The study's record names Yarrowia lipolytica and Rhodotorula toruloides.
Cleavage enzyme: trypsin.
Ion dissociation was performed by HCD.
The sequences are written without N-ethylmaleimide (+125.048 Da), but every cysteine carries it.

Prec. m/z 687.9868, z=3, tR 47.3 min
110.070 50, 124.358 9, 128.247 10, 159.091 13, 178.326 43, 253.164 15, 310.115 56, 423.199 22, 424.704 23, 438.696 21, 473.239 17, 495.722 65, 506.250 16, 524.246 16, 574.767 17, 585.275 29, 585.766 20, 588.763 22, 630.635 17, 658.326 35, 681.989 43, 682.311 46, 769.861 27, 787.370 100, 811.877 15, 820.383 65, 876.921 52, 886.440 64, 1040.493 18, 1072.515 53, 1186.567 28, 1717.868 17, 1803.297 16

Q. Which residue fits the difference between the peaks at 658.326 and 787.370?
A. Difference 129.044, in line with glutamate (E) (residue mass 129.043).

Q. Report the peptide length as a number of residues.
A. 20 amino acid residues.

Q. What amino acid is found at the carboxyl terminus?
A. Arginine, i.e. R.

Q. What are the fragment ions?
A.
  787.370 y8
  820.383 y16^2+
  495.722 b10^2+
  886.440 y9
  310.115 b3
  1072.515 y10
  876.921 y17^2+
  110.070 imm H
  682.311 b7
  681.989 prec-H2O^3+
  658.326 y7
  585.275 y11-NH3^2+
  1186.567 y11
  769.861 y15^2+
  588.763 b11^2+
  423.199 b4
  438.696 b9^2+
  630.635 y18^3+
  524.246 b5
  811.877 y16-NH3^2+
  159.091 imm W

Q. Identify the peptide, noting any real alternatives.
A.
#1 DGHLTASGHNWVEGQGSGPR | almost certain